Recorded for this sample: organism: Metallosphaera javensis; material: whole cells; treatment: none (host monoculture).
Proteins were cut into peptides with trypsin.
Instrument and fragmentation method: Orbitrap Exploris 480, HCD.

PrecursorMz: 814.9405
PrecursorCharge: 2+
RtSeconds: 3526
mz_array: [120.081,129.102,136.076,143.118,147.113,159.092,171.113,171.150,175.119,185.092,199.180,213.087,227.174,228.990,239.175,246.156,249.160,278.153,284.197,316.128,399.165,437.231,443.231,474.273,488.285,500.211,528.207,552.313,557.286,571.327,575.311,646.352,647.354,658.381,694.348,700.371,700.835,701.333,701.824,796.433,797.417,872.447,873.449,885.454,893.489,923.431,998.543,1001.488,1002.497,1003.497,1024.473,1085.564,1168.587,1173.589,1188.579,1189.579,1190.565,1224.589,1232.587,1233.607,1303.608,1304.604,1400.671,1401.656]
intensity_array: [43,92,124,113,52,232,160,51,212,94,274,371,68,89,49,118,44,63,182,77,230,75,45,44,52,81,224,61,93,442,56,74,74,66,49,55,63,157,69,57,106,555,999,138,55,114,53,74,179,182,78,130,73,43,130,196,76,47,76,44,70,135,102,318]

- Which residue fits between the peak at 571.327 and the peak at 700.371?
  The separation is 129.044, consistent with glutamate (E) at residue mass 129.043.

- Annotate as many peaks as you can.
  y1	147.113
y2	278.153
y4	474.273
y5	571.327
y6	700.371
y8	885.454
y8(2+)	443.231
y9	998.543
y10	1085.564
b2	171.113
b3	284.197
y1-H2O	129.102
a2	143.118

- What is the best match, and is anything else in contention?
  {"VALIM(+15.99)SLANEPPVMK": "very high"}